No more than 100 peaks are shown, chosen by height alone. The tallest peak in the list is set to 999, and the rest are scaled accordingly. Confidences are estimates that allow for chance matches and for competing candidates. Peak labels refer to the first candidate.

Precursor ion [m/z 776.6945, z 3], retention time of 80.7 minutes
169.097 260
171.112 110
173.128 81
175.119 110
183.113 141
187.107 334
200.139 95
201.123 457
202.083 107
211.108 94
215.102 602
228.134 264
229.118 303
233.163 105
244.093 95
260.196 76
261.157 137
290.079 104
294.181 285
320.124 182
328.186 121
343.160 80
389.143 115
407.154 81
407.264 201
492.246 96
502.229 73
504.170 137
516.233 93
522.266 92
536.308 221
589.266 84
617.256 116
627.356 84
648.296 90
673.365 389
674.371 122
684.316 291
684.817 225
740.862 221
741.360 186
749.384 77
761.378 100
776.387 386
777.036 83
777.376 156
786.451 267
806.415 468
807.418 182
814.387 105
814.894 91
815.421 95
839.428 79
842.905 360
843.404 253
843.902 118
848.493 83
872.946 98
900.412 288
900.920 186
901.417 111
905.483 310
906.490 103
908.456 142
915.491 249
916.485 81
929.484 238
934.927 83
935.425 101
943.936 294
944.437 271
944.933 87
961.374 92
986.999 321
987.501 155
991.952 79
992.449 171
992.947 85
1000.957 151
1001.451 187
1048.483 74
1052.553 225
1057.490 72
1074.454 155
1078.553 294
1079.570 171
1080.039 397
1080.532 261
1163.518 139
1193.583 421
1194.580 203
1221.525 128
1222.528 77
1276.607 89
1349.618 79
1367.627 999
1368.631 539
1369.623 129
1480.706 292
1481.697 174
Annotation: 1367.627 (y(10)), 215.102 (b(2)), 1368.631 (y(10) iso1), 201.123 (int. DL-CO), 1193.583 (y(9)), 673.365 (y(5)), 842.905 (y(13)^2), 187.107 (a(2)), 229.118 (int. DL), 943.936 (y(15)^2), 1078.553 (y(8)), 1480.706 (y(11)), 684.316 (y(10)^2), 900.412 (y(14)^2), 294.181 (y(2)), 944.437 (y(15)^2 iso1), 786.451 (y(6)), 228.134 (int. LN), 843.404 (y(13)^2 iso1), 915.491 (y(7)), 684.817 (y(10)^2 iso1), 536.308 (y(4)), 740.862 (y(11)^2), 1194.580 (y(9) iso1), 407.264 (y(3)), 1001.451 (y(16)^2 iso1), 741.360 (y(11)^2 iso1), 900.920 (y(14)^2 iso1), 320.124 (int. N[+0.9840]GF), 992.449 (y(16)-NH3^2), 1000.957 (y(16)^2), 261.157 (int. FI), 1369.623 (y(10) iso2), 674.371 (y(5) iso1), 328.186 (b(3)), 843.902 (y(13)^2 iso2), 901.417 (y(14)^2 iso2), 202.083 (int. NS), 233.163 (int. FI-CO), 814.387 (y(12)^2), 290.079 (int. C[+71.0371]D), 935.425 (y(15)-H2O^2 iso1), 200.139 (int. LN-CO), 814.894 (y(12)^2 iso1), 944.933 (y(15)^2 iso2), 992.947 (y(16)-NH3^2 iso1), 934.927 (y(15)-H2O^2), 407.154 (int. SN[+0.9840]GF), 343.160 (int. DLN), 991.952 (y(16)-H2O^2), 1349.618 (y(10)-H2O), 1048.483 (y(17)-H2O^2), 1057.490 (y(17)^2)
Match: VDLNSN[+0.9840]GFIC[+71.0371]DYELHELFK
Estimated confidence: 0.99
Modified residues: deamidation on N6 and propionamide on C10
Mass error: -7.0 ppm
Bond coverage: 16 of 18
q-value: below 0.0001
Observed mass: 2327.062 Da

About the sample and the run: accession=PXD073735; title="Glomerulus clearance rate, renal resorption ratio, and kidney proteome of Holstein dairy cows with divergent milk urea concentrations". The sample was sourced from Bos taurus. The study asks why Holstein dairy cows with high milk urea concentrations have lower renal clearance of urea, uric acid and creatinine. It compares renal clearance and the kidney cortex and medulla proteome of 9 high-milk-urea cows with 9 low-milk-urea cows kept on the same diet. Experimental condition: strain: German Holstein; material: kidney cortex and medulla; medium: total mixed ration, 15% crude protein. The protein sample was treated with trypsin for digestion. Data acquired on Q Exactive HF.